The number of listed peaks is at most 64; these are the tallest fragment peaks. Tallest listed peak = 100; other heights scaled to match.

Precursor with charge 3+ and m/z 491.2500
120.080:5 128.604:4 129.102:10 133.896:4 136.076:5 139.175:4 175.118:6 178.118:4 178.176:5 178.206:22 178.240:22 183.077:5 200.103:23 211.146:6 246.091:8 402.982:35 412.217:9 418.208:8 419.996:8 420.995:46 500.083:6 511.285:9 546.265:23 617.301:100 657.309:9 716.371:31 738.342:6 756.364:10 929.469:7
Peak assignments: 617.30 (y5+); 716.37 (y6+); 546.27 (y4+); 200.10 (AQ internal); 756.36 (b7+); 657.31 (b6+); 412.22 (NPSI internal); 511.29 (PSINV internal); 418.21 (y3+); 246.09 (b2+); 929.47 (y8+); 175.12 (y1+)
Match: MNPSINVVAQENR (confidence 0.99)
PTMs: none; Theoretical neutral mass: 1470.7249 Da; Matched intensity: 55%; Bonds covered: 8 of 12; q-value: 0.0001; Species: Trichoplusia ni; Order not shown by the fragments: M1-N2, P3-I5, E11-N12

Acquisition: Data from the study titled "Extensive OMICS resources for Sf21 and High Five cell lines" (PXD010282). Organisms in this study: Spodoptera frugiperda and Trichoplusia ni. The proteins were cleaved with trypsin. Multiply charged fragments may be listed at their singly charged m/z, since the data were charge-deconvoluted.